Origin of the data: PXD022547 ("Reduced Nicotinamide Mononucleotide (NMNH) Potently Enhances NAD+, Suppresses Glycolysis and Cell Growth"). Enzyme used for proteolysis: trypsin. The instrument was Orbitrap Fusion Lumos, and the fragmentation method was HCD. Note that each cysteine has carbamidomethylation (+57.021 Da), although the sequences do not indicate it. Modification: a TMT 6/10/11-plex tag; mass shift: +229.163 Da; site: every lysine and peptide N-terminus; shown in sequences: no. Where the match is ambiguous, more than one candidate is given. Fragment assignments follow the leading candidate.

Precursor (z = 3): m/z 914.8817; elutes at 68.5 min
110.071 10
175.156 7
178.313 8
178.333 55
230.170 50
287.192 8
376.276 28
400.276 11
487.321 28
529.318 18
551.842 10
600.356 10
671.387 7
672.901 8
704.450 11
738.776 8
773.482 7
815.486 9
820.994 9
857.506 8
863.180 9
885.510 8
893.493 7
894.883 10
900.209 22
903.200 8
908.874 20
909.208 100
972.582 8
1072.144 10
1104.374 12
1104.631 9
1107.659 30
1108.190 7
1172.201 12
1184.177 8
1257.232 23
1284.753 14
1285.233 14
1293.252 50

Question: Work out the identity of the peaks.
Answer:
* 376.28 = y1 +K
* 704.45 = y4 +QTV
* 487.32 = y6(2+) +LR
* 551.84 = y7(2+) +E
* 672.90 = y9(2+) +LE
* 972.58 = y12(2+) +IKE
* 1072.14 = y14(2+) +AQ
* 1107.66 = y15(2+) +A
* 738.78 = y15(3+)
* 1172.20 = y16(2+) +E
* 287.19 = b1 +G
* 400.28 = b2 +L
* 529.32 = b3 +E
* 600.36 = b4 +A
* 671.39 = b5 +A
* 820.99 = b11(2+)
* 885.51 = b12(2+) +E
* 1184.18 = b17(2+)
* 908.87 = precursor-18(3+)
* 909.21 = precursor-17(3+)
* 230.17 = whole tag

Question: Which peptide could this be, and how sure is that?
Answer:
1. GLEAAQIKELEELRQTVK: near certain, 99%